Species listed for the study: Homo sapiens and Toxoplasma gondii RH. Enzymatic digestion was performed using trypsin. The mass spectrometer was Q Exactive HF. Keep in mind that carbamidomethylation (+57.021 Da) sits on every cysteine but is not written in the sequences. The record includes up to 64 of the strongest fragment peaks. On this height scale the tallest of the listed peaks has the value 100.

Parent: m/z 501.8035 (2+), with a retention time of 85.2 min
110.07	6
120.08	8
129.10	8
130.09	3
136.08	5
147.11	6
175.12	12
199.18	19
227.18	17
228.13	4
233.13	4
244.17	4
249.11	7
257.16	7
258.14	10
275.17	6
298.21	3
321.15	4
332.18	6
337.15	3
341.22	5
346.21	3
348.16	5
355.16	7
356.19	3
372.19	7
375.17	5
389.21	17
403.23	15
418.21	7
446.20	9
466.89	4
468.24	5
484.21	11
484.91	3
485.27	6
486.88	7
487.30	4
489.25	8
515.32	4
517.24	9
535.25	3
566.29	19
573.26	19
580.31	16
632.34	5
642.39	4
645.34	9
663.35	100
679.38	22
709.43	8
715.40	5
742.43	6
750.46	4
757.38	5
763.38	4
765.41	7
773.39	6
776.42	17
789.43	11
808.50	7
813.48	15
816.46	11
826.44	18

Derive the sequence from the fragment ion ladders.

Precursor: m/z 501.8035; charge: 2+; neutral mass: 1001.592 Da.

y ions read from the C-terminal end; the starting point is water plus a proton (19.018):
y1 147.11: +128.09 = K
y(n) 346.21: +199.10 = maybe A + Q; order not shown
y(n) 403.23: +57.02 = G
y(n) 566.29: +163.06 = Y
y(n) 663.35: +97.06 = P
y(n) 776.42: +113.07 = L/I
Subtracting the last y ion from MH+: 226.18 = perhaps L/I + L/I

So far the sequence reads [226.18 Da]LPYG[199.10 Da]K, with masses in place of the unread parts. Read L as L or I.

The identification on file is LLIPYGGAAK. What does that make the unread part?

The gap of 226.18 is LL, calculated 226.168.
The gap of 199.10 is GAA, calculated 199.096.
Whole peptide: calculated 1001.591 Da, measured 1001.592.

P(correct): 98%
Annotated peaks:
663.35 → y7
566.29 → y6
199.18 → a2
776.42 → y8
227.18 → b2
403.23 → y5
517.24 → internal PYGGAA
446.20 → internal PYGGA
129.10 → y1-H2O
147.11 → y1
332.18 → y7^2+
375.17 → internal PYGG
136.08 → imm(Y)
130.09 → y1-NH3
346.21 → y4